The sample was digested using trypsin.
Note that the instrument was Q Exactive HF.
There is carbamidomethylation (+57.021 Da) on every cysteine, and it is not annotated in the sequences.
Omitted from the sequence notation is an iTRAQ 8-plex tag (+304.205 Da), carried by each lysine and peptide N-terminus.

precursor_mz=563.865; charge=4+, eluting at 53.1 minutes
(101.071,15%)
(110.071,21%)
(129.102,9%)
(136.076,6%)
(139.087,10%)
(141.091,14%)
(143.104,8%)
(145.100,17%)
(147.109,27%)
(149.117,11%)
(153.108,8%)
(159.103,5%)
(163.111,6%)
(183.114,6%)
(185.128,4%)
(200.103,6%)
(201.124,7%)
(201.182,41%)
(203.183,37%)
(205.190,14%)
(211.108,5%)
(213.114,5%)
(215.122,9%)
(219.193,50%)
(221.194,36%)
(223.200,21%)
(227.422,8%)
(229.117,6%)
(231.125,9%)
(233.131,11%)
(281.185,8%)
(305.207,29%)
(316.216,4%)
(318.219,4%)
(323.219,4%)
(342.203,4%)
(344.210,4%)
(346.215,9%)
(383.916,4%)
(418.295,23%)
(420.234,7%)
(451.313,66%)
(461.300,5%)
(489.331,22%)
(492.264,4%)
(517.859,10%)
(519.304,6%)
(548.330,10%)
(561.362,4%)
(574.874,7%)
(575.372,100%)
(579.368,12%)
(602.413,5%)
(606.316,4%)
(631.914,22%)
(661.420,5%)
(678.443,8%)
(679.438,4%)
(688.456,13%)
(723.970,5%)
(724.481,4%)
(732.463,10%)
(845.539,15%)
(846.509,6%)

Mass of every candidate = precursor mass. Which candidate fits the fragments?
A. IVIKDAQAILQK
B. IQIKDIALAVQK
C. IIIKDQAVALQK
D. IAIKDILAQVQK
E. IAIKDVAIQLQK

D = IAIKDILAQVQK. b and y ions matched: 3 for A, 4 for B, 3 for C, 11 for D and 7 for E.

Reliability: 0.99
Peaks accounted for: 451.313 -> y1, 579.368 -> y2, 678.443 -> y3, 418.295 -> b1, 489.331 -> b2, 602.413 -> b3, 517.859 -> b4++, 575.372 -> b5++, 631.914 -> b6++, 688.456 -> b7++, 723.970 -> b8++, 561.362 -> y2-H2O, 661.420 -> y3-NH3, 101.071 -> Q immonium